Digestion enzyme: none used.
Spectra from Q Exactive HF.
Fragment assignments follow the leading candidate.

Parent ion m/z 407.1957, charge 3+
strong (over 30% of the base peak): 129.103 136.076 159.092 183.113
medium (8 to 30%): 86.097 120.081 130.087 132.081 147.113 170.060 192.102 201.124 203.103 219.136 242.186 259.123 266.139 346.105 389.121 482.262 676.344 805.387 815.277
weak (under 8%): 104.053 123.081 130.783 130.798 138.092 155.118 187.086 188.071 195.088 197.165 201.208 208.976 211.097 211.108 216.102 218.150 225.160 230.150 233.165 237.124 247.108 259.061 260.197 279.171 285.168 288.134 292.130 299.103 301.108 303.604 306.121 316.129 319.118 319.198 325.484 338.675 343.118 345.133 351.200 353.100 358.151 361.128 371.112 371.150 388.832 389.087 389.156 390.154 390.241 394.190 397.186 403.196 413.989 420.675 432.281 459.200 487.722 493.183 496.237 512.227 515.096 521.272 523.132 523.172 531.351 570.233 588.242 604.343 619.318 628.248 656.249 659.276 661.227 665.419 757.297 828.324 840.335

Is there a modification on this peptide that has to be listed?
The answer is no.

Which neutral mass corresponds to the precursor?
Subtract 1.00728 from the m/z and multiply the result by 3: 1218.565 Da.

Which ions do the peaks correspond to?
y1 (147.113), y2 (218.150), y3 (319.198), y4 (482.262), y5 (619.318), y6 (676.344), y6(2+) (338.675), y7 (805.387), y7(2+) (403.196), y8(2+) (496.237), y1-H2O (129.103), y1-NH3 (130.087), y7-H2O(2+) (394.190), y8-NH3(2+) (487.722), b2-H2O (211.108), b3-H2O (397.186), a2 (201.124), int. GHY (358.151), int. GHYT (459.200), Imm-Y (136.076), Imm-W (159.092)

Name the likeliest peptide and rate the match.
EVWEGHYTAK (almost certain)

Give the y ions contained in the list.
y1, y2, y3, y4, y5, y6, y7 and y8.